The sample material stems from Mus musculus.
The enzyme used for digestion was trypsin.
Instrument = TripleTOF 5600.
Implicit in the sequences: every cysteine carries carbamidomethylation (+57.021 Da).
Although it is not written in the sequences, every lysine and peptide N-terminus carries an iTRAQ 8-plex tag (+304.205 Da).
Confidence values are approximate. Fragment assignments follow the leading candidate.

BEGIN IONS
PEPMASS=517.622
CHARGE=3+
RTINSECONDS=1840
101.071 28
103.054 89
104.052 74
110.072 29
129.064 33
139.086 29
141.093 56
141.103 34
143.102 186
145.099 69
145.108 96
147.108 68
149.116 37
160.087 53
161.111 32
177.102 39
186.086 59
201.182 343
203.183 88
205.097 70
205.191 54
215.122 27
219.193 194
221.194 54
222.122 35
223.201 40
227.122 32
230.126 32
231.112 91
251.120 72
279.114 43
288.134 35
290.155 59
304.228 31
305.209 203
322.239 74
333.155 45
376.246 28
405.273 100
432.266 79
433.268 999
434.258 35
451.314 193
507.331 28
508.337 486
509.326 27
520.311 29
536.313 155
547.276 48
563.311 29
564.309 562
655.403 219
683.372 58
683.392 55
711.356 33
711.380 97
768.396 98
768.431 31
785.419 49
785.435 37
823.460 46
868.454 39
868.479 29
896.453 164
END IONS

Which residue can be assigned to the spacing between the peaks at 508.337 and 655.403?
A residue mass of 147.068, that of phenylalanine (F), matches the observed gap of 147.066.

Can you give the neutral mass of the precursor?
1549.844 Da. Working: subtract the proton mass 1.00728 from the m/z, then multiply by 3.

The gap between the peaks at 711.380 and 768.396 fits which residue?
A difference of 57.016 is observed; it matches glycine (G), residue mass 57.021.

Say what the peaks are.
imm Q = 101.071, imm M = 104.052, int. FG-CO = 177.102, int. GQ = 186.086, int. FG = 205.097, int. MF-CO = 251.120, int. MF = 279.114, whole tag = 305.209, int. FGQ = 333.155, a1 = 405.273, b1 = 433.268, y1 = 451.314, y2 = 508.337, a2 = 536.313, b2-NH3 = 547.276, b2 = 564.309, y3 = 655.403, a3 = 683.372, b3 = 711.380, b4 = 768.396, y5-NH3 = 823.460, a5 = 868.454, b5 = 896.453

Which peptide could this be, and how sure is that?
1) QMFGQFGK (prob. 99%)

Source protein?
RNA binding protein fox-1 homolog 1 (Rbfox1, Q9JJ43), residues 134 to 141 (not unique: other genes encoding it, 2).

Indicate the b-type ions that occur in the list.
b1, b2, b3, b4 and b5.

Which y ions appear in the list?
y1, y2 and y3.